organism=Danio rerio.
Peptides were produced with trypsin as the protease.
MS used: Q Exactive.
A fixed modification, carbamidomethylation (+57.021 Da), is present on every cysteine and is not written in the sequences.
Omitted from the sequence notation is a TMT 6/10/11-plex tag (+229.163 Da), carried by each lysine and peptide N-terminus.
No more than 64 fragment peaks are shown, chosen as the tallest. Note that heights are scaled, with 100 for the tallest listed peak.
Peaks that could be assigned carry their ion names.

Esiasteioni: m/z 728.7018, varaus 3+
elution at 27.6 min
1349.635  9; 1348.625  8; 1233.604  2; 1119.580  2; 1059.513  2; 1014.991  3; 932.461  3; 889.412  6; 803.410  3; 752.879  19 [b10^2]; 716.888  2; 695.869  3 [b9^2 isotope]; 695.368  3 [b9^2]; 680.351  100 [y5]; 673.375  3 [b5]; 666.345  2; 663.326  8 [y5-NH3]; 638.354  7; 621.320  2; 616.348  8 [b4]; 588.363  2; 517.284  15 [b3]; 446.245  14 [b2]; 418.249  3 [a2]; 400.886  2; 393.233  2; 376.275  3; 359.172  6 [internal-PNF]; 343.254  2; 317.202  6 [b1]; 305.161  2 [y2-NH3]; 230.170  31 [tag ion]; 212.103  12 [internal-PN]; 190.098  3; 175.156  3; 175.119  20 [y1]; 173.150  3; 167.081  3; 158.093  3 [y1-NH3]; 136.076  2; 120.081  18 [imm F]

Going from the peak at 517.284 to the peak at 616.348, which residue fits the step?
The two peaks differ by 99.064; this matches valine (V), residue mass 99.068.

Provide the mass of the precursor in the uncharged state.
2183.084 Da, which is the difference m/z − 1.00728 multiplied by 3.

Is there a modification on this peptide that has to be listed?
No, none to report.

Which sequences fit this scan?
  SEAVGEKDDDPNFFR [secure, 99%]

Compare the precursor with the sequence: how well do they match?
Computed m/z 728.7040, giving -3.0 ppm error.